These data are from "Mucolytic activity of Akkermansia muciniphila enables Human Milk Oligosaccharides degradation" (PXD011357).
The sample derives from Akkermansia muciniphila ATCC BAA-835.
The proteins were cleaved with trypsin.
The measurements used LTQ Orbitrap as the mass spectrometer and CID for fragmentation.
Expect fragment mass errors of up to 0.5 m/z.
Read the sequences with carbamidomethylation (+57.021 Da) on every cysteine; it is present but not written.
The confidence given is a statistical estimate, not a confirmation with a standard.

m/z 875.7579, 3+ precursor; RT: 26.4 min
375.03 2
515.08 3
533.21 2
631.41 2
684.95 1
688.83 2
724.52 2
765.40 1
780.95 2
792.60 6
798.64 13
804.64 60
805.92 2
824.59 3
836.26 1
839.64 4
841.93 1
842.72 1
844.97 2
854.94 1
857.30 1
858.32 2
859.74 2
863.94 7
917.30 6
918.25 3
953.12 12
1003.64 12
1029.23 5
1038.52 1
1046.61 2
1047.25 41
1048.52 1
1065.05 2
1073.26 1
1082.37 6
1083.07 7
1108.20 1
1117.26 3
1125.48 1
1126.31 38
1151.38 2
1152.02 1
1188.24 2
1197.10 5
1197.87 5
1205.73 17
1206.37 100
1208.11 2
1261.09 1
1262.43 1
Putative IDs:
* TICSASTADASIADPSKLANCATATK: 0.99
Modified residues: only the fixed ones
Chemical formula: C106H181N31O42S2
Calculated mass: 2624.2422 Da
Error: +3.7 ppm
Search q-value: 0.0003
Protein match: Large ribosomal subunit protein uL18 (rplR, B2UQM6)
Species: Akkermansia muciniphila
Labelled peaks:
375.03 2 unassigned
515.08 3 unassigned
533.21 2 unassigned
631.41 2 y_12²⁺
684.95 1 unassigned
688.83 2 unassigned
724.52 2 unassigned
765.40 1 unassigned
780.95 2 unassigned
792.60 6 b_8
798.64 13 y_24-H2O³⁺
804.64 60 y_24³⁺
805.92 2 unassigned
824.59 3 y_16²⁺
836.26 1 unassigned
839.64 4 unassigned
841.93 1 unassigned
842.72 1 unassigned
844.97 2 unassigned
854.94 1 unassigned
857.30 1 unassigned
858.32 2 unassigned
859.74 2 unassigned
863.94 7 unassigned
917.30 6 y_18²⁺
918.25 3 unassigned
953.12 12 y_19²⁺
1003.64 12 y_20²⁺
1029.23 5 unassigned
1038.52 1 unassigned
1046.61 2 unassigned
1047.25 41 y_21²⁺
1048.52 1 unassigned
1065.05 2 unassigned
1073.26 1 unassigned
1082.37 6 y_22²⁺
1083.07 7 unassigned
1108.20 1 unassigned
1117.26 3 y_23-H2O²⁺
1125.48 1 unassigned
1126.31 38 y_23²⁺
1151.38 2 unassigned
1152.02 1 unassigned
1188.24 2 unassigned
1197.10 5 y_24-H2O²⁺
1197.87 5 unassigned
1205.73 17 unassigned
1206.37 100 y_24²⁺
1208.11 2 unassigned
1261.09 1 unassigned
1262.43 1 unassigned